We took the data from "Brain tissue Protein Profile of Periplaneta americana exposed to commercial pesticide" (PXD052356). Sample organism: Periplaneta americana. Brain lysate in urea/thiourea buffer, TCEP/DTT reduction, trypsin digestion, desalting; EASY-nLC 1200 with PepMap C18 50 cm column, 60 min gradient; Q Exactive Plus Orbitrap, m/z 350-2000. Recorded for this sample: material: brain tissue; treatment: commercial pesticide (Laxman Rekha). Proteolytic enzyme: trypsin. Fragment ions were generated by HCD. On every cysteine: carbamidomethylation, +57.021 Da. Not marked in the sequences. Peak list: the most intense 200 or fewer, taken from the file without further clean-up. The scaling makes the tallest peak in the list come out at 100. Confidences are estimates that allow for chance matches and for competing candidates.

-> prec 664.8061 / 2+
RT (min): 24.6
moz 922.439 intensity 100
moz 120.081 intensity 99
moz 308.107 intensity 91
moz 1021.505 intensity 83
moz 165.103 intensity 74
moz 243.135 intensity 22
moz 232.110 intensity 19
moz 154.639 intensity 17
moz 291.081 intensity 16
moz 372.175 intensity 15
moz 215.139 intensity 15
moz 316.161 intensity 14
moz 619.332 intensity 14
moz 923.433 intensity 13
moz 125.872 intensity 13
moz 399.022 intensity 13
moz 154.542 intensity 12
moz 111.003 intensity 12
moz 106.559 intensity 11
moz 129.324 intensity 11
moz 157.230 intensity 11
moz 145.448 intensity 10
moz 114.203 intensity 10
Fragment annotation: 619.332 = y(5), 922.439 = y(8) +TSD, 1021.505 = y(9) +V, 308.107 = b(2) +FC, 215.139 = EL-CO internal, 243.135 = EL internal, 372.175 = ELE internal, 120.081 = imm(F)
Proposed peptide: FCVTSDTELEK - strong
Modified residues: only the fixed ones
Explained intensity: 63%
Bond coverage: 3 of 10
Stretches of unproven order: F1-C2, T4-D6, T7-K11